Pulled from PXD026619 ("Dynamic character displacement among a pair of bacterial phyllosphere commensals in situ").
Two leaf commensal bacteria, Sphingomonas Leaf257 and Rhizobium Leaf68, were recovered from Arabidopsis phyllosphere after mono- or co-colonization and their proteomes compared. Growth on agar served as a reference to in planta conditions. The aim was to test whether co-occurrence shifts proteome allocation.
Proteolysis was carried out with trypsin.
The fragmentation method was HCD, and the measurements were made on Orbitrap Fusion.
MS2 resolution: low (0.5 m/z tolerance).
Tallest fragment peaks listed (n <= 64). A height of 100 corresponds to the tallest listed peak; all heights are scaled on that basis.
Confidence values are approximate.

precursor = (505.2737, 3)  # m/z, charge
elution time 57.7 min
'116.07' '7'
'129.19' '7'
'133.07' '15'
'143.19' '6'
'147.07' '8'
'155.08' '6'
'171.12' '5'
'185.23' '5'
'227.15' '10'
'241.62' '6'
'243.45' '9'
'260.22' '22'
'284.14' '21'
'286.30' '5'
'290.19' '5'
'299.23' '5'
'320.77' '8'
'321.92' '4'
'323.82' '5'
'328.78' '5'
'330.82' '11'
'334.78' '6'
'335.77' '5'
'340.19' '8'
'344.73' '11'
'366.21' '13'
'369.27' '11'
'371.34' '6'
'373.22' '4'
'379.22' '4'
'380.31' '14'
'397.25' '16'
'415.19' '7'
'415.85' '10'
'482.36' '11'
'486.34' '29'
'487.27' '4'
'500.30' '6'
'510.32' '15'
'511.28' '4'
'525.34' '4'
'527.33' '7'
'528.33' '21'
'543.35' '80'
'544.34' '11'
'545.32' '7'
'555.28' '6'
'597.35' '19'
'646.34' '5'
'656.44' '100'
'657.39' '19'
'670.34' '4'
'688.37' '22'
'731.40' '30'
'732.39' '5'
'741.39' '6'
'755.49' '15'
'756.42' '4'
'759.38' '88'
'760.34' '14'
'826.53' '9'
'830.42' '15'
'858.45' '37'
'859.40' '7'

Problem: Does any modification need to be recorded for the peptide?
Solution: Yes, namely carbamidomethylation on C5.

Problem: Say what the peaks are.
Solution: [(147.07, "y1 +K"), (260.22, "y2 +L"), (486.34, "y4 +PE"), (543.35, "y5 +G"), (656.44, "y6 +L"), (328.78, "y6++"), (755.49, "y7 +V"), (826.53, "y8 +A"), (286.30, "b2 +ER"), (415.19, "b3 +E"), (528.33, "b4 +I"), (688.37, "b5 +C[+57.0215]"), (344.73, "b5++"), (759.38, "b6 +A"), (380.31, "b6++"), (858.45, "b7 +V"), (129.19, "y1-H2O"), (525.34, "y5-H2O"), (369.27, "y7-H2O++"), (397.25, "b3-H2O"), (510.32, "b4-H2O"), (670.34, "b5-H2O"), (741.39, "b6-H2O"), (500.30, "a4"), (487.27, "y4 isotope"), (544.34, "y5 isotope"), (657.39, "y6 isotope"), (756.42, "y7 isotope"), (760.34, "b6 isotope"), (859.40, "b7 isotope")]

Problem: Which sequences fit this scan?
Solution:
- EREIC[+57.0215]AVLGPELK	very strong